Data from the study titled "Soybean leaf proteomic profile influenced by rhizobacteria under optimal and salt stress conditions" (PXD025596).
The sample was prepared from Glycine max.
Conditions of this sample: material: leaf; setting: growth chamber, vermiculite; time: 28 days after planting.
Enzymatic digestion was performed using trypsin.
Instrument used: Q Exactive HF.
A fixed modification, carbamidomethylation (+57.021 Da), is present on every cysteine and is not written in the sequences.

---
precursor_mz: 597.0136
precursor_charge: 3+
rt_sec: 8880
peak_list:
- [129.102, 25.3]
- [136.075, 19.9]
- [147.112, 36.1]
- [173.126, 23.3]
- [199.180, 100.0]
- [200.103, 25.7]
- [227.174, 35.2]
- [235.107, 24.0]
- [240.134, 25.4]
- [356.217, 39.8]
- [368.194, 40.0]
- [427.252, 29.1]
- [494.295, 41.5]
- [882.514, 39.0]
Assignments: y1-H2O at 129.102, y1 at 147.112, a2 at 199.180, AQ internal at 200.103, b2 at 227.174, FS internal at 235.107, APA internal at 240.134, b3 at 356.217, PAAQ internal at 368.194, LEIA internal at 427.252, y4 at 494.295
Assignment: ILEIAPAAQQLFSFLK, probability 0.90
Mods: none
Precursor mass error: +0.2 ppm
Explained intensity: 84%
Backbone bonds with an ion: 4 of 15
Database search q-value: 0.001
Stretches of unproven order: I4-F12, S13-L15